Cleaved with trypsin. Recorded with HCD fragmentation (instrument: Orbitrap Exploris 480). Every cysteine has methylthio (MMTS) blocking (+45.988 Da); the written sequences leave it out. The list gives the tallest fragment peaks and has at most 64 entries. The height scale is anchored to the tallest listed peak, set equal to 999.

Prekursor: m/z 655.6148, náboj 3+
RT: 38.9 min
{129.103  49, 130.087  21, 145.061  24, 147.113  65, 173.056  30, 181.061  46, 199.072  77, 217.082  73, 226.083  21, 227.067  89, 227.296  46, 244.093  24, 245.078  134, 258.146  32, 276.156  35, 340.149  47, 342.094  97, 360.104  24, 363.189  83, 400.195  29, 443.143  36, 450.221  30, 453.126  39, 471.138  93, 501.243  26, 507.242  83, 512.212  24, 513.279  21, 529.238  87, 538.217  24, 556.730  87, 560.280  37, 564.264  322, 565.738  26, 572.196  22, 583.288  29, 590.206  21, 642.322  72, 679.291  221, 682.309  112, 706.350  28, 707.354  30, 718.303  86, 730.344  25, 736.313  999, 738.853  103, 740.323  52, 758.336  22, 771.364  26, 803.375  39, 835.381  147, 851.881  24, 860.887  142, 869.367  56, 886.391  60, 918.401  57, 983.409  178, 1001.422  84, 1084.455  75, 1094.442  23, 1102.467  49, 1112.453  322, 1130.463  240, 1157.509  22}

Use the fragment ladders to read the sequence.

Precursor at m/z 655.6148 and 3+, hence neutral mass 1963.823 Da.

y ions in order from the C-terminus, measured from water plus a proton (19.018):
y1 147.113: +128.095 = K
y2 276.156: +129.043 = E
y3 363.189: +87.033 = S
y4 450.221: +87.032 = S
y5 507.242: +57.021 = G
y6 564.264: +57.022 = G
y7 679.291: +115.027 = perhaps D
y8 736.313: +57.022 = G
y9 835.381: +99.068 = V
Final y -> MH+: 1129.45 = a gap (residues unknown)

The b ions, taken from the N-terminus, build up from a proton (1.007):
b2 245.078: +244.071 = a gap that could be D + E, or M(+15.99) + P
b3 360.104: +115.026 = D
b(n) 758.336: +398.232 = a gap (residues unknown)
b(n) 1001.422: +243.086 = a gap that could be D + Q, or E + N, or G + W
b(n) 1130.463: +129.041 = E

Partial sequence: [244.071]D[398.232][243.086]EVG[115.027]GGSSEK.

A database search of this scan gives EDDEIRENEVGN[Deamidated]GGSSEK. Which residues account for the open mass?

- ED: calculated 244.070, observed 244.071
- EIR: calculated 398.228, observed 398.232
- EN: calculated 243.086, observed 243.086
- N[Deamidated]: calculated 115.027, observed 115.027
Peptide mass: 1963.824 Da (calculated).

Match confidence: 99%
Matched peaks:
mz,ion
129.103,y1-H2O
130.087,y1-NH3
145.061,int GS
147.113,y1
173.056,int GN[Deamidated]
217.082,a2
226.083,int EN-H2O
227.067,b2-H2O
244.093,int EN
245.078,b2
258.146,y2-H2O
276.156,y2
340.149,y7²⁺
342.094,b3-H2O
360.104,b3
363.189,y3
400.195,int REN
450.221,y4
471.138,b4-H2O
507.242,y5
513.279,int IREN
529.238,int RENE
556.730,b9-H2O²⁺
564.264,y6
565.738,b9²⁺
679.291,y7
682.309,y13²⁺
718.303,y8-H2O
730.344,y14-NH3²⁺
736.313,y8
738.853,y14²⁺
740.323,b6-H2O
758.336,b6
803.375,y15²⁺
835.381,y9
851.881,y16-H2O²⁺
860.887,y16²⁺
869.367,b7-H2O
918.401,y17²⁺
983.409,b8-H2O
1001.422,b8
1102.467,a9
1112.453,b9-H2O
1130.463,b9